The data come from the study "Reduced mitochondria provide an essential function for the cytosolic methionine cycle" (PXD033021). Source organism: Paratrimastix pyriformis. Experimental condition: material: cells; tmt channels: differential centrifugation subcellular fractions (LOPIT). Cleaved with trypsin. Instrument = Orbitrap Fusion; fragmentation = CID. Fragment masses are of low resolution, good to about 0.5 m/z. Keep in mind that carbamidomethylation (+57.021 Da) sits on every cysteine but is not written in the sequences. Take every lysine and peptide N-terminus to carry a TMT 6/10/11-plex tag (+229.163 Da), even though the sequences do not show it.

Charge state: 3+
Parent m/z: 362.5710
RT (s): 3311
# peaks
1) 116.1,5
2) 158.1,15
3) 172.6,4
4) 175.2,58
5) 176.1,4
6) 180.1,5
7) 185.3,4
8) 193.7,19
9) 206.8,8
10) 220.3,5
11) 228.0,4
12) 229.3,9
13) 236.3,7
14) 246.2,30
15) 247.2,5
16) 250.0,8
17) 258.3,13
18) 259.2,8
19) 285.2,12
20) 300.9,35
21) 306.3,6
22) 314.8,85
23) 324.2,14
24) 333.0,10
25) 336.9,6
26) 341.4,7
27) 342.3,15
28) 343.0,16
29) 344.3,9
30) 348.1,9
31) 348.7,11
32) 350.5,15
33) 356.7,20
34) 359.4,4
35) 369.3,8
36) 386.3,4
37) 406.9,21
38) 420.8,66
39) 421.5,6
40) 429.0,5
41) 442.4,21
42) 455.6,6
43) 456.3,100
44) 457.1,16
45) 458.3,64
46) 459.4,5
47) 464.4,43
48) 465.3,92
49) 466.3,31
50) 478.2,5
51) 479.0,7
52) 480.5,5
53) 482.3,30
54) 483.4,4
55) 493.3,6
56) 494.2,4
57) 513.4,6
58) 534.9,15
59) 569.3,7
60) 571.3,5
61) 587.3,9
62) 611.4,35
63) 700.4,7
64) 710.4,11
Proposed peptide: RLEVLAR (confident, 99%)
Mods: only the fixed ones; Precursor error: -0.7 ppm; Intensity explained: 49%; Protein match: Phosphoenolpyruvate synthase (PAPYR_1266, A0ABQ8UWG6); Taxon: Paratrimastix pyriformis; Observed mass: 1084.691 Da
Peak annotations: y1 175.2 | y2 246.2 | y3 359.4 | y4 458.3 | y5 587.3 | y6 700.4 | b1 386.3 | b1^2 193.7 | b3^2 314.8 | b5^2 420.8 | b6^2 456.3 | y1-NH3 158.1 | b2-NH3 482.3 | b3-NH3 611.4 | precursor-H2O^3 356.7 | y4 isotope 459.4 | b2-NH3 isotope 483.4